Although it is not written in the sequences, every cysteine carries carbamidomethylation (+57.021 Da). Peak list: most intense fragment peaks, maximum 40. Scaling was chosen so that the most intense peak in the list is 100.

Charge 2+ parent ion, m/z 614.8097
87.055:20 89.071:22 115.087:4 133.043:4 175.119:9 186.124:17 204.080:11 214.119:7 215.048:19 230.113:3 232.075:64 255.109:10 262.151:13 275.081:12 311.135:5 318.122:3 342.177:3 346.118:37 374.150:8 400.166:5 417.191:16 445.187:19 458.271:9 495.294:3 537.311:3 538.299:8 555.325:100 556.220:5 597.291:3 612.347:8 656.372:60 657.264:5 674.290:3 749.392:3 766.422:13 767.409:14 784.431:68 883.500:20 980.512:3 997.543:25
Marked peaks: immonium N (87.06) | immonium C(cam) (133.04) | y1 (175.12) | int. NV-CO (186.12) | a2 (204.08) | int. NV (214.12) | int. QT (230.11) | b2 (232.08) | y2 (262.15) | int. CN (275.08) | a3 (318.12) | int. NVQ (342.18) | b3 (346.12) | int. CNV (374.15) | a4 (417.19) | b4 (445.19) | y4 (458.27) | y5-H2O (537.31) | y5-NH3 (538.30) | y5 (555.33) | b5-NH3 (556.22) | y6 (656.37) | b6-NH3 (657.26) | b6 (674.29) | y7-H2O (766.42) | y7-NH3 (767.41) | y7 (784.43) | y8 (883.50) | y9-NH3 (980.51) | y9 (997.54)
Proposed peptides:
1. ACNVQTPPVSR: 0.99
Mods: only the fixed ones | Error: +1.5 ppm | Measured neutral mass: 1227.605 Da | Order not shown by the fragments: A1-C2, P8-V9

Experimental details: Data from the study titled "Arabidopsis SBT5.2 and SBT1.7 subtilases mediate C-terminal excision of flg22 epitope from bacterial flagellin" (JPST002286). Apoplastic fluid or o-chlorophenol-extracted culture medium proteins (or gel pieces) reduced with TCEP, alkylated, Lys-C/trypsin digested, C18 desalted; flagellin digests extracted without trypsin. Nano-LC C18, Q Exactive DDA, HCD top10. The protease used was trypsin. Precursors were fragmented using HCD; instrument: Q Exactive.